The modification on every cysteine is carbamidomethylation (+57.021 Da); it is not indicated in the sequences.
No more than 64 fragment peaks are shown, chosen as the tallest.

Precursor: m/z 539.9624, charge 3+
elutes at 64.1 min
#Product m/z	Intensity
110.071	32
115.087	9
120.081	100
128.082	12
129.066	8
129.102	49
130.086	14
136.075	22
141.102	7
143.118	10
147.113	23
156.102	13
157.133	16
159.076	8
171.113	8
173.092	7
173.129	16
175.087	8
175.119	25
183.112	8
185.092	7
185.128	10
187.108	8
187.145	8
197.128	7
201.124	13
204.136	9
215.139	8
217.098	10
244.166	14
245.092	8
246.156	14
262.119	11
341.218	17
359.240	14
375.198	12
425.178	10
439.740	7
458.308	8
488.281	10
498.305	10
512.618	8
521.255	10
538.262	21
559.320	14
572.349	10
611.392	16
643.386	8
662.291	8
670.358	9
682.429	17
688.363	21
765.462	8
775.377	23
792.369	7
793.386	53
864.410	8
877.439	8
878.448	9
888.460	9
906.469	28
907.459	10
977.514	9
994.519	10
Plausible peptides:
* DRLLLATM(+15.99)EALNGGK (0.90)
Formula: C68H120N20O23S
Theoretical neutral mass: 1616.8556 Da
Mass error: +6.0 ppm
Explained intensity: 24%
Protein's organism: Mus musculus
Residues the ladder does not order: D1-L4, T7-M8, N12-G13
What each peak is: 129.102 is y1-H2O, 147.113 is y1, 688.363 is y7, 682.429 is b6, 611.392 is b5, 559.320 is y6, 130.086 is y1-NH3, 375.198 is y4, 488.281 is y5, 498.305 is b4, 204.136 is y2, 670.358 is y7-H2O, 187.108 is y2-NH3, 765.462 is b7-H2O

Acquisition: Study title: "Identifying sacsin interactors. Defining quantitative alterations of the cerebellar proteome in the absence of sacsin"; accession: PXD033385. Species in the dataset: Homo sapiens and Mus musculus. Sample conditions: strain: C57BL/6; material: cerebellum; genotype: Sacs knockout; extract: whole tissue lysate (8 M urea); method: Orbitrap Exploris 480. Digestion was done with trypsin. Method used for fragmentation: HCD.